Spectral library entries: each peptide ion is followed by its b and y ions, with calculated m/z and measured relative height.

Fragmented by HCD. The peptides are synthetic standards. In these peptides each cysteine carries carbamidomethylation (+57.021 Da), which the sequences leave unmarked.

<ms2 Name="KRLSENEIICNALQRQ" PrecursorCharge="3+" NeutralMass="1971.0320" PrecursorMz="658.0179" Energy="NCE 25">
<MZ>147.076 303.178 429.227 431.236 445.219 485.769 501.761 542.311 544.320 558.303 615.357 622.327 622.824 679.348 679.846 714.867 729.400 771.409 835.438 857.448 889.431 913.489 970.532 1002.515 1083.616</MZ>
<rel_int>19 22 37 30 30 100 22 56 41 4 30 26 15 19 11 37 48 15 15 26 70 19 30 37 15</rel_int>
<annotation>"y(1)" "y(2)" "b(7)++" "y(3)" "y(7)++" "b(8)++" "y(8)++" "b(9)++" "y(4)" "y(9)++" "y(5)" "b(10)++" "y(10)++" "b(11)++" "y(11)++" "b(12)++" "y(6)" "b(13)++" "b(14)++" "b(7)" "y(7)" "b(15)++" "b(8)" "y(8)" "b(9)"</annotation>
</ms2>

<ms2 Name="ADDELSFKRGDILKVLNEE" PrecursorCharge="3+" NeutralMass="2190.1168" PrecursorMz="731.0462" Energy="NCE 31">
<MZ>148.060 187.071 277.103 302.098 391.146 431.141 504.230 544.225 603.298 617.789 643.359 674.331 731.393 780.941 794.920 824.457 844.454 880.999 900.996 945.520 957.562 958.018 1003.034 1022.539 1060.547</MZ>
<rel_int>13 8 4 13 6 7 4 2 3 5 3 2 100 7 6 26 9 15 7 12 3 4 9 3 8</rel_int>
<annotation>"y(1)" "b(2)" "y(2)" "b(3)" "y(3)" "b(4)" "y(4)" "b(5)" "y(5)" "b(11)++" "y(11)++" "b(12)++" "y(6)" "y(13)++" "b(14)++" "y(14)++" "b(15)++" "y(15)++" "b(16)++" "y(16)++" "y(8)" "b(17)++" "y(17)++" "b(18)++" "y(18)++"</annotation>
</ms2>

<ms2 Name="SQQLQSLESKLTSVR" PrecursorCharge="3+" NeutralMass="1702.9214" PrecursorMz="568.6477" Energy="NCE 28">
<MZ>175.119 216.098 274.187 344.156 352.227 361.219 395.743 457.241 460.264 462.267 516.806 560.322 575.351 624.351 680.893 703.446 744.923 790.478 919.521 1032.605 1119.637 1247.695</MZ>
<rel_int>9 57 2 18 1 4 10 6 6 11 6 32 13 41 64 2 100 8 9 2 6 2</rel_int>
<annotation>"y(1)" "b(2)" "y(2)" "b(3)" "y(6)++" "y(3)" "y(7)++" "b(4)" "y(8)++" "y(4)" "y(9)++" "y(10)++" "y(5)" "y(11)++" "y(12)++" "y(6)" "y(13)++" "y(7)" "y(8)" "y(9)" "y(10)" "y(11)"</annotation>
</ms2>

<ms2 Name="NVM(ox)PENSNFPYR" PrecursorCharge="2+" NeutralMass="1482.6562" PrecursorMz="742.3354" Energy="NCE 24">
<MZ>175.119 214.119 361.154 435.235 562.262 582.303 635.780 685.314 696.346 783.378 897.421 1026.464 1049.436 1123.517 1270.552</MZ>
<rel_int>2 20 51 16 12 4 50 2 2 5 6 3 3 100 12</rel_int>
<annotation>"y(1)" "b(2)" "b(3)" "y(3)" "y(9)++" "y(4)" "y(10)++" "y(11)++" "y(5)" "y(6)" "y(7)" "y(8)" "b(9)" "y(9)" "y(10)"</annotation>
</ms2>

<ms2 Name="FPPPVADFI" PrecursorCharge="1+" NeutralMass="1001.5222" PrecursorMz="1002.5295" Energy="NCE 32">
<MZ>245.128 342.181 439.234 538.302 609.340 661.356 724.366 758.408 855.461 871.435</MZ>
<rel_int>24 11 2 7 6 10 10 100 45 4</rel_int>
<annotation>"b(2)" "b(3)" "b(4)" "b(5)" "b(6)" "y(6)" "b(7)" "y(7)" "y(8)" "b(8)"</annotation>
</ms2>